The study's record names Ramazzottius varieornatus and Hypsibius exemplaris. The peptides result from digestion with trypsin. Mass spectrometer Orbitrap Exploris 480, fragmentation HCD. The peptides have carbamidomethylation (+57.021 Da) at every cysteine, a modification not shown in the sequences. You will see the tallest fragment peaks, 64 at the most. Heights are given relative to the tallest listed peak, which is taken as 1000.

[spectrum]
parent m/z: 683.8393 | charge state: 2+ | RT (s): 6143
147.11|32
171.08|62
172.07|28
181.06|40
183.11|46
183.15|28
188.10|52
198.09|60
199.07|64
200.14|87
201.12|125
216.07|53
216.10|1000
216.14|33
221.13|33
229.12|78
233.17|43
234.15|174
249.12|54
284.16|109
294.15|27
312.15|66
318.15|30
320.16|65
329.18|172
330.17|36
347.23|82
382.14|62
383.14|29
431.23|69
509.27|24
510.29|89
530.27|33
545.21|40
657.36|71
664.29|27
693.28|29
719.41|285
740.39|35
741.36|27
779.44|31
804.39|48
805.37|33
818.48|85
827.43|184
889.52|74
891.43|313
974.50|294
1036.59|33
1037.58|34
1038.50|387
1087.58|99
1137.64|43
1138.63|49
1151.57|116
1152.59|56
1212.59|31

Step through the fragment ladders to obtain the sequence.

With a charge of 2+, the precursor at m/z 683.8393 amounts to 1365.664 Da as a neutral molecule.

y series | from C-terminus | start H2O + H+ (19.018):
y1 147.11: +128.09 = K
y2 234.15: +87.04 = S
y3 347.23: +113.08 = L/I
y4 510.29: +163.06 = Y
y5 657.36: +147.07 = F
y6 804.39: +147.03 = M(+15.99)
y7 891.43: +87.04 = S
y8 1038.50: +147.07 = F
y9 1151.57: +113.07 = L/I
From the final y ion to the whole peptide (MH+): 215.10 = a mass that would fit N + T, or Q + S

Take a proton (1.007) as the start and read the b series from the N-terminus:
b2 216.10: +215.09 = a mass that would fit N + T, or Q + S
b3 329.18: +113.08 = L/I

Reading, N- to C-terminus: <gap 215.09>LFSM[+15.9949]FYLSK (unresolved stretches are given as masses). Any L could be I.

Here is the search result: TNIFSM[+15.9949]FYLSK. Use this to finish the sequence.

Gap 215.09 -> TN (215.091)
The whole peptide comes to 1365.664 Da, against 1365.664 measured.

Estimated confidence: 0.99
Peak assignments: 147.11 [y1 +K] | 234.15 [y2 +S] | 347.23 [y3 +L] | 510.29 [y4 +Y] | 657.36 [y5 +F] | 804.39 [y6 +M[+15.9949]] | 891.43 [y7 +S] | 1038.50 [y8 +F] | 1151.57 [y9 +I] | 216.10 [b2 +TN] | 329.18 [b3 +I] | 216.14 [y2-H2O] | 740.39 [y6-CH4SO] | 827.43 [y7-CH4SO] | 974.50 [y8-CH4SO] | 1087.58 [y9-CH4SO] | 198.09 [b2-H2O] | 199.07 [b2-NH3] | 312.15 [b3-NH3] | 188.10 [a2] | 183.11 [int LS-H2O] | 201.12 [int LS] | 382.14 [int FSM[+15.9949]] | 545.21 [int SM[+15.9949]FY]